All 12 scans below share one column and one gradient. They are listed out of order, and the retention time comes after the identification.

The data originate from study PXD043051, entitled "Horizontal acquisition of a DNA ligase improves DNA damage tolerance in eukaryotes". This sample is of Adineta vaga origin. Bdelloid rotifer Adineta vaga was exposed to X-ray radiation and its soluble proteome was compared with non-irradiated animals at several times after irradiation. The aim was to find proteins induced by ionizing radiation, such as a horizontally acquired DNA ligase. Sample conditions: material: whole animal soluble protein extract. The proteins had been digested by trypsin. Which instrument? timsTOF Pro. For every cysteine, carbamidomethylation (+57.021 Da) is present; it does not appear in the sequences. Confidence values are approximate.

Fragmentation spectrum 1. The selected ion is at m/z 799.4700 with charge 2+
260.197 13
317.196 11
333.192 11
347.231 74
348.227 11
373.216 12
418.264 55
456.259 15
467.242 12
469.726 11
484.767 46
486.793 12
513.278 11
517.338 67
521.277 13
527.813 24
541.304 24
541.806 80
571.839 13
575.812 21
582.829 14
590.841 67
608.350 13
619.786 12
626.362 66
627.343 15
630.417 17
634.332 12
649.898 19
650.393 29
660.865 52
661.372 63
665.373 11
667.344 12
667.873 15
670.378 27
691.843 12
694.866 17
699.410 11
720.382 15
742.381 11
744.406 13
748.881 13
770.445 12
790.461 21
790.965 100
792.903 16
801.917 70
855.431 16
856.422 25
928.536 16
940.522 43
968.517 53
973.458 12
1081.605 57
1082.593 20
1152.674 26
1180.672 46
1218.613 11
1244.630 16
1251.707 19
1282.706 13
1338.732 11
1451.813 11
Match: LADRPSSQLLVASLK
Reliability: very high
Other candidates: none close
Fragment annotation: 260.197 y2 | 347.231 y3 | 418.264 y4 | 456.259 b4 | 484.767 b9++ | 517.338 y5 | 541.304 b10++ | 571.839 y11++ | 590.841 b11++ | 626.362 b12++ | 630.417 y6 | 649.898 y12++ | 660.865 b13-H2O++ | 661.372 b13-NH3++ | 790.461 p-H2O++ | 790.965 p-NH3++ | 855.431 b8 | 940.522 a9 | 968.517 b9 | 1081.605 b10 | 1152.674 a11 | 1180.672 b11 | 1251.707 b12 | 1338.732 b13 | 1451.813 b14
Elution time: 46.8 minutes

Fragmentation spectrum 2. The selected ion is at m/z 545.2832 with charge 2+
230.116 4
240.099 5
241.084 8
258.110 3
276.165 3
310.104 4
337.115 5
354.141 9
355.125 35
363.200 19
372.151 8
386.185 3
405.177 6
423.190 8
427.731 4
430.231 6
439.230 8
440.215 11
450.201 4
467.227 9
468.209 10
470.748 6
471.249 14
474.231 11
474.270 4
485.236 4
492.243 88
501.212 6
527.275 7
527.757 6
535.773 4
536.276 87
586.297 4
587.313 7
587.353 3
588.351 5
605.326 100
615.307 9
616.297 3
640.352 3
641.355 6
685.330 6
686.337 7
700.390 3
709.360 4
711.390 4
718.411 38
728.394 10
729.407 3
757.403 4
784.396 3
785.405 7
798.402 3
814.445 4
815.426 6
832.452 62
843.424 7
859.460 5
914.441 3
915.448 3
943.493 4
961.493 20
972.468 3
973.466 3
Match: QENLIESTR
Reliability: very high
Other candidates: none close
Fragment annotation: 230.116 a2 | 240.099 b2-H2O | 241.084 b2-NH3 | 258.110 b2 | 276.165 y2 | 354.141 b3-H2O | 355.125 b3-NH3 | 363.200 y3 | 372.151 b3 | 467.227 b4-H2O | 468.209 b4-NH3 | 474.231 y4-H2O | 485.236 b4 | 492.243 y4 | 536.276 p-H2O++ | 587.313 y5-H2O | 605.326 y5 | 709.360 b6-H2O | 718.411 y6 | 814.445 y7-H2O | 815.426 y7-NH3 | 832.452 y7 | 915.448 b8 | 943.493 y8-H2O | 961.493 y8
Elution time: 20.3 minutes

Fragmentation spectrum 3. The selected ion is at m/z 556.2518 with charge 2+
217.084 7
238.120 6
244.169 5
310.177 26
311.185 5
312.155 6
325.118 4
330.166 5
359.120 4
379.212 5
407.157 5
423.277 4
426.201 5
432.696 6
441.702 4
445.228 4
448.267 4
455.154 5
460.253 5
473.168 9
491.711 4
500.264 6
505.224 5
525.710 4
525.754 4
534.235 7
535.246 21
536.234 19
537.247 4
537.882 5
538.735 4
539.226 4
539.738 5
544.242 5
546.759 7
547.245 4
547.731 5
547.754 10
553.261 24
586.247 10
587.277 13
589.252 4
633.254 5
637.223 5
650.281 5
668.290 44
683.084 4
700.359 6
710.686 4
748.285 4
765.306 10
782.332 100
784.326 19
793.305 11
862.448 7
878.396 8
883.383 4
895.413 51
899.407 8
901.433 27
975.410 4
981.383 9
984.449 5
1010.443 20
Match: TDLNDQDYK
Reliability: very high
Other candidates: none close
Fragment annotation: 217.084 b2 | 310.177 y2 | 312.155 b3-H2O | 330.166 b3 | 359.120 internal DQD | 407.157 internal QDY | 426.201 b4-H2O | 535.246 y4-H2O | 536.234 y4-NH3 | 547.245 p-H2O++ | 547.731 p-NH3++ | 553.261 y4 | 650.281 y5-H2O | 668.290 y5 | 765.306 y6-NH3 | 782.332 y6 | 878.396 y7-NH3 | 895.413 y7 | 1010.443 y8
Elution time: 16.1 minutes

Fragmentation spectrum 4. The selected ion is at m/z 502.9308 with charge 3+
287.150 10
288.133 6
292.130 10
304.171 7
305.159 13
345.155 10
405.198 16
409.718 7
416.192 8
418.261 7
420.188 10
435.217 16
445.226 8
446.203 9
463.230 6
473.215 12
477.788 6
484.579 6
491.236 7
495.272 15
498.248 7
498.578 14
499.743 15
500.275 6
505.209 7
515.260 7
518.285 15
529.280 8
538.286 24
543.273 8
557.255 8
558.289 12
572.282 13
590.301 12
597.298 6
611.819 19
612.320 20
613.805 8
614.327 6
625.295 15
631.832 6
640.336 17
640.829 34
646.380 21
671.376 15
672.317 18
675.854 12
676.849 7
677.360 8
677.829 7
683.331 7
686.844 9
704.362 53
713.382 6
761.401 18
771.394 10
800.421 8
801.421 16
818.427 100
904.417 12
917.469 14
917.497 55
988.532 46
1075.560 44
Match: VGAGFSAVGDKIEEK
Reliability: very high
Other candidates: none close
Fragment annotation: 292.130 internal GFS | 405.198 y3 | 409.718 y7++ | 500.275 y4-H2O | 518.285 y4 | 529.280 y10-H2O++ | 538.286 y10++ | 572.282 b7-H2O | 590.301 b7 | 611.819 y11++ | 612.320 y11++ iso1 | 640.336 y12++ | 646.380 y5 | 675.854 y13++ | 704.362 y14++ | 761.401 y6 | 800.421 y7-H2O | 818.427 y7 | 917.497 y8 | 988.532 y9 | 1075.560 y10
Elution time: 34.9 minutes

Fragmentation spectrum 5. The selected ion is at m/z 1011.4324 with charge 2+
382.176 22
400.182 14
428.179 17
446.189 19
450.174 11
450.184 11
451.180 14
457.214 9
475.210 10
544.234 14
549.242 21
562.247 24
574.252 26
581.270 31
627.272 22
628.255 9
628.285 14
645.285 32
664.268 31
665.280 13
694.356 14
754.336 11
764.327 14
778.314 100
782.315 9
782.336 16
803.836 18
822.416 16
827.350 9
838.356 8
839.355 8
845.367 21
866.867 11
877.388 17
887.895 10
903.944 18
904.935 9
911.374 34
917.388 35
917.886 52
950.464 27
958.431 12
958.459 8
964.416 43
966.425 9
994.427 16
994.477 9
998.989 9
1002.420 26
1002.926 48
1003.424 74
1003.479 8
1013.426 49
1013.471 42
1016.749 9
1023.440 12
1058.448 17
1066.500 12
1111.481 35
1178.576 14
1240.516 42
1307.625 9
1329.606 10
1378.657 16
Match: STTGAGSGYEFSVNDVCDR
Reliability: very high
Other candidates: none close
Fragment annotation: 400.182 b5-H2O | 450.174 y3 | 475.210 b6 | 544.234 b7-H2O | 549.242 y4 | 562.247 b7 | 664.268 y5 | 754.336 a9 | 764.327 b9-H2O | 778.314 y6 | 782.336 b9 | 838.356 y15++ | 866.867 y16++ | 877.388 y7 | 911.374 b10 | 917.388 y17++ | 917.886 y17++ iso1 | 964.416 y8 | 1002.420 p-H2O++ | 1002.926 p-NH3++ | 1003.424 p-NH3++ iso1 | 1058.448 b11 | 1111.481 y9 | 1240.516 y10
Elution time: 47.8 minutes

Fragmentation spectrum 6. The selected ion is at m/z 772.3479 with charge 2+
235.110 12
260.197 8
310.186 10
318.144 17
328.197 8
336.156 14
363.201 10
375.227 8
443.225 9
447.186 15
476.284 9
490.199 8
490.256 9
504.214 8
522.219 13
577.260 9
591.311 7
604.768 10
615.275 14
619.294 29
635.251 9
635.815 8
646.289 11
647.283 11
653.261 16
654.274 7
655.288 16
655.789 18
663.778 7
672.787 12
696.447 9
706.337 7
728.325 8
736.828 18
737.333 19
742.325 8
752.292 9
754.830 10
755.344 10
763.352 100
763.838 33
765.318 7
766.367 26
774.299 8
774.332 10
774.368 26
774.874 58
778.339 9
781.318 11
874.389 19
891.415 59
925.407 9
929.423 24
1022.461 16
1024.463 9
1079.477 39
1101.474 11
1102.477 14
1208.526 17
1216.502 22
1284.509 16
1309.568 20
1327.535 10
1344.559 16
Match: AYTEGMQGDDLTSR
Reliability: high
Other candidates: none close
Fragment annotation: 235.110 b2 | 318.144 b3-H2O | 336.156 b3 | 363.201 y3 | 447.186 b4-H2O | 476.284 y4 | 504.214 b5-H2O | 522.219 b5 | 591.311 y5 | 604.768 y11++ | 635.251 b6-H2O | 646.289 y12-H2O++ | 653.261 b6 | 655.288 y12++ | 655.789 y12++ iso1 | 706.337 y6 | 736.828 y13++ | 737.333 y13++ iso1 | 763.352 y7 | 781.318 b7 | 874.389 y8-NH3 | 891.415 y8 | 1022.461 y9 | 1079.477 y10 | 1208.526 y11 | 1309.568 y12
Elution time: 32.6 minutes

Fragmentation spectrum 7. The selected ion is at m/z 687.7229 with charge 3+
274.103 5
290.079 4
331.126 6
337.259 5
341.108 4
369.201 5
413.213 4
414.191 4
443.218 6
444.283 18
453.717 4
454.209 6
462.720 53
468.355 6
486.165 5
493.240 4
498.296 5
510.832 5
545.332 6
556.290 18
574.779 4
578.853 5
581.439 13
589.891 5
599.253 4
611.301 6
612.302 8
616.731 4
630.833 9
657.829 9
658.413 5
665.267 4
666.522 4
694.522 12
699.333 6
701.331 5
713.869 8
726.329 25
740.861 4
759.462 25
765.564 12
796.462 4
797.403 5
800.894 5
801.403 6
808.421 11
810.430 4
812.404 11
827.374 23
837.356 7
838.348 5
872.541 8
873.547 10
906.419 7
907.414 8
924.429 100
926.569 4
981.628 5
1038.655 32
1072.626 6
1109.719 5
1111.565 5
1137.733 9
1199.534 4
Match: KLLILLATDGVPTDNQGHR
Reliability: very high
Other candidates: none close
Fragment annotation: 274.103 internal TDG | 331.126 internal TDN | 337.259 b3-H2O | 369.201 y3 | 414.191 y7++ | 453.717 y8-H2O++ | 454.209 y8-NH3++ | 462.720 y8++ | 468.355 b4 | 510.832 b10-H2O++ | 581.439 b5 | 611.301 y5 | 694.522 b6 | 726.329 y6 | 740.861 y14++ | 765.564 b7 | 797.403 y15++ | 827.374 y7 | 906.419 y8-H2O | 924.429 y8 | 981.628 b9 | 1038.655 b10 | 1137.733 b11
Probably co-isolated: NGMEALTITPISK/2 at m/z 687.87, with 444.283 y4 | 545.332 y5 | 658.413 y6 | 759.462 y7 | 872.541 y8 | 1072.626 y10
Elution time: 55.1 minutes

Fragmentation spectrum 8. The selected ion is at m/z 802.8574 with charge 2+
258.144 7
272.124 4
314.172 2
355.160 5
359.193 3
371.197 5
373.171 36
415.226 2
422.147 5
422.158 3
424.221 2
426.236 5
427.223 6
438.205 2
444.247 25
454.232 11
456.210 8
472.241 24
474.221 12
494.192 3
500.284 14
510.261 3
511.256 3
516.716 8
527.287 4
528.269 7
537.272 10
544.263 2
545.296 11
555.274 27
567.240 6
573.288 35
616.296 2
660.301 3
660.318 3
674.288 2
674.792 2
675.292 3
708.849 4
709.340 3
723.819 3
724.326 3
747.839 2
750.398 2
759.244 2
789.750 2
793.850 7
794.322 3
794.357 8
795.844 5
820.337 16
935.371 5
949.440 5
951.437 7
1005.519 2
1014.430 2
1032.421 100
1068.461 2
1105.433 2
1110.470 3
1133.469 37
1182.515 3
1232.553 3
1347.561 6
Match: TGVDVTPDCCPEVR
Reliability: very high
Other candidates: none close
Fragment annotation: 258.144 b3 | 272.124 internal GVD | 314.172 internal VDV | 355.160 b4-H2O | 373.171 b4 | 444.247 a5 | 454.232 b5-H2O | 472.241 b5 | 500.284 y4 | 516.716 y8++ | 545.296 a6 | 555.274 b6-H2O | 567.240 y9++ | 573.288 b6 | 660.318 y5 | 674.288 y11++ | 674.792 y11++ iso1 | 675.292 y11++ iso2 | 723.819 y12++ | 724.326 y12++ iso1 | 759.244 internal PDCCPE | 793.850 p-H2O++ | 794.357 p-H2O++ iso1 | 820.337 y6 | 935.371 y7 | 1032.421 y8 | 1105.433 b10 | 1133.469 y9 | 1232.553 y10 | 1347.561 y11
Elution time: 37.4 minutes

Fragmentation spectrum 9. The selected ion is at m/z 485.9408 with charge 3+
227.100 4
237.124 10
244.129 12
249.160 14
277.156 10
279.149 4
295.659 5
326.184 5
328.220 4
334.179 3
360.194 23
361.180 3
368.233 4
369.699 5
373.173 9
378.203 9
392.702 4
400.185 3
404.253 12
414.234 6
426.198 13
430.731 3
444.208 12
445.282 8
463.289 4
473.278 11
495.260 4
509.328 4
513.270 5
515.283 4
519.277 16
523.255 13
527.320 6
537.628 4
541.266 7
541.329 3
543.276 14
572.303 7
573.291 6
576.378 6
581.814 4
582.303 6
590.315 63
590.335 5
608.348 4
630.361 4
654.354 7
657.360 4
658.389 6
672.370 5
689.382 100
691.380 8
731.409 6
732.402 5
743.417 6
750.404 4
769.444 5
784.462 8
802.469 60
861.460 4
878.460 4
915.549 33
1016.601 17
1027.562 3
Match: YLYTLIVADKEK
Reliability: very high
Other candidates: none close
Fragment annotation: 244.129 internal DK | 249.160 a2 | 277.156 b2 | 295.659 y5++ | 360.194 internal LYT-H2O | 373.173 internal DKE | 378.203 internal LYT | 404.253 y3 | 414.234 internal VADK | 444.208 internal ADKE | 513.270 a4 | 519.277 y4 | 523.255 b4-H2O | 541.266 b4 | 572.303 y5-H2O | 573.291 y5-NH3 | 590.315 y5 | 590.335 y10++ | 654.354 b5 | 689.382 y6 | 784.462 y7-H2O | 802.469 y7 | 915.549 y8 | 1016.601 y9
Elution time: 48.4 minutes

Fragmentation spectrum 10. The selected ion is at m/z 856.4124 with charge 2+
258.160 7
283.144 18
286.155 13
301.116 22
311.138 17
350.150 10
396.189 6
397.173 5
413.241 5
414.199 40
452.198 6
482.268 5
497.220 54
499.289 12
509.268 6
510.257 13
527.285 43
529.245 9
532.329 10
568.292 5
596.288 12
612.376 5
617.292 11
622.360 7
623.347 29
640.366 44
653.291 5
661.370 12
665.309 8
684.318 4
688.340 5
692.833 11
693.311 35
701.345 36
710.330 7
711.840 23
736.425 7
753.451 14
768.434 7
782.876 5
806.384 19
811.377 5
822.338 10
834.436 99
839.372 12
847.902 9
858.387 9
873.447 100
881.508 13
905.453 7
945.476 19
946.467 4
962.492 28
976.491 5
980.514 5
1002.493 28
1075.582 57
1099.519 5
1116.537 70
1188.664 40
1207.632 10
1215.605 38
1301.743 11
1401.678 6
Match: FYWVNEPDELMIR
Reliability: very high
Other candidates: none close
Fragment annotation: 258.160 internal WV-CO | 283.144 a2 | 286.155 internal WV | 311.138 b2 | 350.150 internal YW | 497.220 b3 | 532.329 y4 | 568.292 a4 | 596.288 b4 | 661.370 y5 | 692.833 y11-NH3++ | 701.345 y11++ | 710.330 b5 | 782.876 y12++ | 811.377 a6 | 822.338 b6-NH3 | 839.372 b6 | 847.902 p-NH3++ | 873.447 y7 | 1002.493 y8 | 1099.519 y9-NH3 | 1116.537 y9 | 1215.605 y10 | 1401.678 y11
Elution time: 80.0 minutes

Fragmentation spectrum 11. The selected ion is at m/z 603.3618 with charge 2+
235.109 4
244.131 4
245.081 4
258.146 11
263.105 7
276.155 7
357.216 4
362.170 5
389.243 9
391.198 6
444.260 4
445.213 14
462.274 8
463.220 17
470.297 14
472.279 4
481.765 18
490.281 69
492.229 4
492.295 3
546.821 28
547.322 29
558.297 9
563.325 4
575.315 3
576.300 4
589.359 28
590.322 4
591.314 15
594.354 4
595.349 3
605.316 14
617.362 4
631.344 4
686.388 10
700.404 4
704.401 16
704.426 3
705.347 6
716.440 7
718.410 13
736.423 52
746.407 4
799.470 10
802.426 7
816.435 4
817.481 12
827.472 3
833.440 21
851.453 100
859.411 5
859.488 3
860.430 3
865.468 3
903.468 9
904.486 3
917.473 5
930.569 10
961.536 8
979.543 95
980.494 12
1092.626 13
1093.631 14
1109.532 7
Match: LLKDFVTLEK
Reliability: very high
Other candidates: none close
Fragment annotation: 235.109 internal DF-CO | 244.131 internal KD | 258.146 y2-H2O | 263.105 internal DF | 276.155 y2 | 357.216 internal LKD | 362.170 internal DFV | 389.243 y3 | 391.198 internal KDF | 463.220 internal DFVT | 470.297 b4 | 472.279 y4-H2O | 481.765 y8-NH3++ | 490.281 y4 | 546.821 y9++ | 547.322 y9++ iso1 | 589.359 y5 | 594.354 p-H2O++ | 617.362 b5 | 716.440 b6 | 718.410 y6-H2O | 736.423 y6 | 799.470 b7-H2O | 817.481 b7 | 833.440 y7-H2O | 851.453 y7 | 930.569 b8 | 961.536 y8-H2O | 979.543 y8 | 1092.626 y9 | 1093.631 y9 iso1
Elution time: 47.2 minutes

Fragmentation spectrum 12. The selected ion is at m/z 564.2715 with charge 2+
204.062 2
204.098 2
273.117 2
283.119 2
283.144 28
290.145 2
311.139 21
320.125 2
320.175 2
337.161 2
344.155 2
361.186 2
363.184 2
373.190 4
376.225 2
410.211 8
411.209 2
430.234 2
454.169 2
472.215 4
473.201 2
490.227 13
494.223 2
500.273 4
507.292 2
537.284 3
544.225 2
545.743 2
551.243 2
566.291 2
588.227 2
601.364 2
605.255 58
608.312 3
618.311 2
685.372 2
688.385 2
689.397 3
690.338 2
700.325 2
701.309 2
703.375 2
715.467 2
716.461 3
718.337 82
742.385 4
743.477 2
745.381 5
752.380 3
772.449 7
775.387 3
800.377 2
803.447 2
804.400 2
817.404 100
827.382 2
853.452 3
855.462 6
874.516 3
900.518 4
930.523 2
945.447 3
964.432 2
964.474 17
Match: YFVLDEADR
Reliability: very high
Other candidates: none close
Fragment annotation: 273.117 y2-NH3 | 283.144 a2 | 290.145 y2 | 311.139 b2 | 344.155 y3-NH3 | 361.186 y3 | 410.211 b3 | 472.215 y4-H2O | 473.201 y4-NH3 | 490.227 y4 | 588.227 y5-NH3 | 605.255 y5 | 700.325 y6-H2O | 701.309 y6-NH3 | 718.337 y6 | 800.377 y7-NH3 | 817.404 y7 | 964.474 y8
Elution time: 47.1 minutes